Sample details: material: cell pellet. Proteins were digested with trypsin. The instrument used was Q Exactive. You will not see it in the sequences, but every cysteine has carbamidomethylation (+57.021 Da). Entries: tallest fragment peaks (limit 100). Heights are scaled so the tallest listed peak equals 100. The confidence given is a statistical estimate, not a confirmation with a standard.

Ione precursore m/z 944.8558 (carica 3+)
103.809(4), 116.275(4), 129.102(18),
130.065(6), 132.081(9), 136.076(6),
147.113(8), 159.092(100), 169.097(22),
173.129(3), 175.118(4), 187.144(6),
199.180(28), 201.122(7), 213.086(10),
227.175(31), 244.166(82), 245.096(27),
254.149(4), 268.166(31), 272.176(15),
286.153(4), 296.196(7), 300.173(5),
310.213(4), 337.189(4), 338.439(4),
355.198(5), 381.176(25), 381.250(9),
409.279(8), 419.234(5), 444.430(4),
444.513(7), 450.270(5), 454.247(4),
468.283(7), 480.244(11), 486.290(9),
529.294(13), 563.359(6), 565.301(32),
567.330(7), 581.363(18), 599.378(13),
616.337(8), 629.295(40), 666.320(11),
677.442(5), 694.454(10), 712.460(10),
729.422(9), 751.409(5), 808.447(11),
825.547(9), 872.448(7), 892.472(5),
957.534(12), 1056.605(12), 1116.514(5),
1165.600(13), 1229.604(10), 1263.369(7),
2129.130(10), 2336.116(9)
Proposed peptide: LLITASLLPDPAVWILDEPM[+15.9949]VGLDPK
Reliability: fairly confident
Modifications: oxidation on M20; Calculated monoisotopic mass: 2831.5395 Da; Mass error: +2.2 ppm; Order taken from the database: I3-S6, P9-I15, D17-E18, P19-V21, G22-D24
Labelled peaks:
159.092,immonium W
244.166,y2
629.295,internal PM[+15.9949]VGLD
227.175,b2
268.166,internal PAV
199.180,a2
245.096,internal PM[+15.9949]
381.176,internal PDPA
169.097,internal PA
581.363,b6-H2O
129.102,y1-H2O
1165.600,y11-CH4SO
529.294,y5
599.378,b6
666.320,internal PDPAVW
480.244,internal PDPAV
213.086,internal PD
1229.604,y11
694.454,b7-H2O
712.460,b7
825.547,b8
147.113,y1
201.122,internal SL
567.330,internal PAVWI
872.448,y8
1116.514,y10
286.153,internal VW
454.247,internal PAVW
173.129,internal SL-CO